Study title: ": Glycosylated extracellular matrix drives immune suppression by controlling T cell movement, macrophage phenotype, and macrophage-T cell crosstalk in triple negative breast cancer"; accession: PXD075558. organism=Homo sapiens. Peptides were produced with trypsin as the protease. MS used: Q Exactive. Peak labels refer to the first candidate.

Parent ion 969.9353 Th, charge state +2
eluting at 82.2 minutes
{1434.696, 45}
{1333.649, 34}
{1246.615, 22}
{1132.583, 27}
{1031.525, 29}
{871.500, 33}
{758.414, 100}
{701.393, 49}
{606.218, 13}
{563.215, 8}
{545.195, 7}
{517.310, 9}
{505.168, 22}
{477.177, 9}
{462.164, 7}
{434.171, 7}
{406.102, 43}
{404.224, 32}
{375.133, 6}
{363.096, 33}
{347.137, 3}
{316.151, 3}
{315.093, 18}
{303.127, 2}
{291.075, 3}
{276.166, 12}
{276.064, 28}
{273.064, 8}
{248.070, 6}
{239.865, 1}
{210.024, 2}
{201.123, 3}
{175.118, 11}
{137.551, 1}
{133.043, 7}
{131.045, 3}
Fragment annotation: 175.12 (y1+), 276.17 (y2+), 404.22 (y3+), 517.31 (y4+), 701.39 (y6+), 758.41 (y7+), 871.50 (y8+), 1031.53 (y9+), 1132.58 (y10+), 1246.62 (y11+), 1333.65 (y12+), 1434.70 (y13+), 131.05 (b1+), 291.08 (b2+), 406.10 (b3+), 505.17 (b4+), 606.22 (b5+), 273.06 (b2-H2O+), 477.18 (a4+), 201.12 (internal-VT), 248.07 (internal-C[+57.0215]D-CO), 276.06 (internal-C[+57.0215]D), 303.13 (internal-TSN), 316.15 (internal-DVT), 375.13 (internal-C[+57.0215]DV), 133.04 (immonium C(cam))
Top hit: [+43.0058]-SC[+57.0215]DVTSNTC[+57.0215]LGPSIQTR (prob. 0.90)
Modifications: carbamylation on the N-terminus, carbamidomethylation on C2 and carbamidomethylation on C9
Elemental formula: C75H127N25O31S2
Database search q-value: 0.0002
From protein: Thrombospondin-2 (THBS2, P35442)
Location: 407-423